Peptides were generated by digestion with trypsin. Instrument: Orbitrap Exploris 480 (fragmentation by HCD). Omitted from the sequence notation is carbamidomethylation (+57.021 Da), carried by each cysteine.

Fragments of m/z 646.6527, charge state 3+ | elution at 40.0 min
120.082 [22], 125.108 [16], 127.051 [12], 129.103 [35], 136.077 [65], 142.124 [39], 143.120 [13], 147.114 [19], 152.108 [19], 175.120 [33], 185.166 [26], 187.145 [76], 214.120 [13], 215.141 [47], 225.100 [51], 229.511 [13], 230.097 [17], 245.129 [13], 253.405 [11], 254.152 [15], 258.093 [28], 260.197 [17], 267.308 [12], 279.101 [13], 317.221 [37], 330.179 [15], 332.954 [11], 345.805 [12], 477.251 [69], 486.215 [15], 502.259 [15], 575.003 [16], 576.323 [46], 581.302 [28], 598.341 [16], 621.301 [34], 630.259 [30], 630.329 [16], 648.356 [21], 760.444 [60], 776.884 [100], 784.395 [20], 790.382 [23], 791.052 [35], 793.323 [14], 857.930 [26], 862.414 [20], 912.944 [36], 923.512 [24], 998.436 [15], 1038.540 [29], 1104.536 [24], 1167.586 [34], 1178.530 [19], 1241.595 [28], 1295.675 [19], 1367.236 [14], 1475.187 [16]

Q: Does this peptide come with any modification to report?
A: No, nothing to report.

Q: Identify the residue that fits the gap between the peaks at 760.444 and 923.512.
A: The spacing of 163.068 matches tyrosine (Y), whose residue mass is 163.063.

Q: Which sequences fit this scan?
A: LTGNPCKEDYLAVCGLK, 99%

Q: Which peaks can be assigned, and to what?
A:
129.103 → y1-H2O
136.077 → imm. Y
147.114 → y1
187.145 → a2
215.141 → b2
230.097 → int PC-CO
254.152 → b3-H2O
258.093 → int PC
260.197 → y2
279.101 → int DY
317.221 → y3
477.251 → y4
576.323 → y5
630.259 → int PCKED
630.329 → y6-NH3
760.444 → y7
776.884 → y13++
793.323 → int PCKEDY
862.414 → y15++
912.944 → y16++
923.512 → y8
998.436 → b9-NH3
1038.540 → y9
1167.586 → y10
1178.530 → b10
1295.675 → y11

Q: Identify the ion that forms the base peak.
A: At m/z 776.884: y13++, corresponding to the last 13 residues (PCKEDYLAVCGLK), charge 2+.

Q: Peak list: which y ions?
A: y1, y2, y3, y4, y5, y7, y8, y9, y10, y11, y13, y15 and y16.

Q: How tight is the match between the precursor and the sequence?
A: By calculation the m/z is 646.6535, which means an error of -1.2 ppm.

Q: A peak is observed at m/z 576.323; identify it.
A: The peak at m/z 576.323 is y5: the last 5 residues (VCGLK), charge 1+.